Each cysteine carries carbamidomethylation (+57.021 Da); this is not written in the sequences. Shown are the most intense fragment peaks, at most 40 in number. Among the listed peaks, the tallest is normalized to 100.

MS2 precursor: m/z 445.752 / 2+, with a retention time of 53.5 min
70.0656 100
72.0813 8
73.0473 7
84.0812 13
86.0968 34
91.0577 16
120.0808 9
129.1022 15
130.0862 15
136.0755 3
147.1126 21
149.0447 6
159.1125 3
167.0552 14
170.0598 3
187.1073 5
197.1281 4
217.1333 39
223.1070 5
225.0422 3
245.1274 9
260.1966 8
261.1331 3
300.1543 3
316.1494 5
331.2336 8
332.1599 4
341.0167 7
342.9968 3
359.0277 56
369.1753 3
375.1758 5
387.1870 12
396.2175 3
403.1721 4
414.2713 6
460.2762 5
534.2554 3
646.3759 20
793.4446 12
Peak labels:
- 70.0656: immonium P
- 217.1333: a2
- 86.0968: immonium L/I
- 147.1126: y1
- 646.3759: y6
- 129.1022: y1-H2O
- 130.0862: y1-NH3
- 84.0812: immonium K-NH3
- 793.4446: y7
- 387.1870: internal SVEA
- 120.0808: immonium F
- 245.1274: b2
- 260.1966: y2
- 72.0813: immonium V
- 331.2336: y3
- 187.1073: internal SV
- 316.1494: internal SVE
- 460.2762: y4
- 332.1599: b3
- 300.1543: internal VEA
- 159.1125: internal SV-CO
Peptide candidates:
1) PFSVEAIK [firm, 99%]
Modifications: none
Calculated monoisotopic mass: 889.4909 Da
Share of listed intensity explained: 69%
Backbone bonds with an ion: 7 of 7
Species: Segatella baroniae

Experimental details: The sample was prepared from Segatella baroniae B14. Experimental condition: strain: B14; material: cells; medium: M2-B. Proteins were proteolysed with trypsin. The spectra come from Q Exactive HF, and fragmentation was by HCD.